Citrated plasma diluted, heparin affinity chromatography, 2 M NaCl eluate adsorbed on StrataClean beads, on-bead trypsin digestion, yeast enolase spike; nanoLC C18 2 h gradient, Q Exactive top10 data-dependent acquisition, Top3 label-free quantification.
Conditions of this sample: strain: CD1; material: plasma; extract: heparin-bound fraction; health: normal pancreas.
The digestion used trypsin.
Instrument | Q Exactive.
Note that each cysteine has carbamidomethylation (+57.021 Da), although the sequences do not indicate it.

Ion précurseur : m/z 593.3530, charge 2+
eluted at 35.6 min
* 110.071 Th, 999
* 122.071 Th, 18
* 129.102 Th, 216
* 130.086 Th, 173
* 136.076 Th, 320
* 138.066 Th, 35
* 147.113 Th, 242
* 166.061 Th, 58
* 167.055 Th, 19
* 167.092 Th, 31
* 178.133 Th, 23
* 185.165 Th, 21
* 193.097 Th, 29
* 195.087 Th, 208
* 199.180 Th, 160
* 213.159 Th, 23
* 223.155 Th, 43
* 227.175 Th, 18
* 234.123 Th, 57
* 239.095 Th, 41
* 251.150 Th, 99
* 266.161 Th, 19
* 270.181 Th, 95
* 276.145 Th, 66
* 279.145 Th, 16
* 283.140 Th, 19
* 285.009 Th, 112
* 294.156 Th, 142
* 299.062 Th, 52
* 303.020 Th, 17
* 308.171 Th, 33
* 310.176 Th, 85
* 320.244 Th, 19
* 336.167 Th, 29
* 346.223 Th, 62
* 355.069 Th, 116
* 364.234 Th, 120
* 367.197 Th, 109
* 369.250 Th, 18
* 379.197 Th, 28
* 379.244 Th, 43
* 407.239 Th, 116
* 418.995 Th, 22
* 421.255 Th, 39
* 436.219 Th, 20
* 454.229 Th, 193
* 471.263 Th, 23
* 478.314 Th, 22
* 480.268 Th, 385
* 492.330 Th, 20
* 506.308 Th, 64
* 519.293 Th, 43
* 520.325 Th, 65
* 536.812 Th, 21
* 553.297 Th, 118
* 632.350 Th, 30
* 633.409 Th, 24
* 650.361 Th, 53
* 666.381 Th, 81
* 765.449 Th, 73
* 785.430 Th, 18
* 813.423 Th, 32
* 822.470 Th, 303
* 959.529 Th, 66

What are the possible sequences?
ILHGVIVSGYK
Probability: 0.99

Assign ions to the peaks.
110.071 = immonium H | 129.102 = y1-H2O | 130.086 = y1-NH3 | 136.076 = immonium Y | 147.113 = y1 | 167.092 = internal HG-CO | 185.165 = internal VI-CO | 195.087 = internal HG | 199.180 = a2 | 213.159 = internal VI | 223.155 = internal LH-CO | 227.175 = b2 | 251.150 = internal LH | 270.181 = internal GVI | 294.156 = internal HGV | 308.171 = internal LHG | 310.176 = y2 | 346.223 = b3-H2O | 364.234 = b3 | 367.197 = y3 | 369.250 = internal GVIV | 407.239 = internal LHGV | 421.255 = b4 | 436.219 = y4-H2O | 454.229 = y4 | 471.263 = y9-H2O++ | 480.268 = y9++ | 492.330 = a5 | 520.325 = b5 | 536.812 = y10++ | 553.297 = y5 | 633.409 = b6 | 666.381 = y6 | 765.449 = y7 | 822.470 = y8 | 959.529 = y9

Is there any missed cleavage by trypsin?
Count: 0.